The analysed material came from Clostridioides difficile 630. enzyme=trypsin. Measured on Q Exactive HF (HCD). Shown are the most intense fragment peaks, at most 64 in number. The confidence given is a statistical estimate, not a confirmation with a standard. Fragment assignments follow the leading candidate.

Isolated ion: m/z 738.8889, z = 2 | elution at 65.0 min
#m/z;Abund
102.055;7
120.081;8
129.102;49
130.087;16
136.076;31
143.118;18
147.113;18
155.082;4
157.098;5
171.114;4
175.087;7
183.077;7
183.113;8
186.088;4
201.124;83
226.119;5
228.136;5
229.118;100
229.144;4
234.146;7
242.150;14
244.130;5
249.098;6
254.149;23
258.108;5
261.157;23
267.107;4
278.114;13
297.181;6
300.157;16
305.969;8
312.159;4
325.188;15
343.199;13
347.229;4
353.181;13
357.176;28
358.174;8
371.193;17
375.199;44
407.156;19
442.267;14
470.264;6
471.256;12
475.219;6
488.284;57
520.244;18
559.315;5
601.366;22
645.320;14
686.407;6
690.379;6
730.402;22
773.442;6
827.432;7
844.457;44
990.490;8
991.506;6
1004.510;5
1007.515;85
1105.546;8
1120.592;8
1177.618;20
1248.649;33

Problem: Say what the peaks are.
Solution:
ion	m/z
y1	147.113
y2	261.157
y3	375.199
y4	488.284
y5	601.366
y6	730.402
y7	844.457
y8	1007.515
y9	1120.592
y10	1177.618
y11	1248.649
b2	229.118
b3	300.157
b4	357.176
b5	470.264
y1-18	129.102
y1-17	130.087
y2-17	244.130
y3-17	358.174
y4-17	471.256
y7-17	827.432
y8-17	990.490
a2	201.124
a5	442.267
internal GI-28	143.118
internal GI	171.114
internal LN	228.136
internal AGI	242.150
internal EAG	258.108
internal YN	278.114
internal EAGI	371.193
internal YNE	407.156
internal IYNE	520.244
imm(E)	102.055
imm(Y)	136.076

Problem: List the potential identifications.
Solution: VEAGIYNEILNNK - very high, 99%

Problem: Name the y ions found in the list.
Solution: y1, y2, y3, y4, y5, y6, y7, y8, y9, y10 and y11.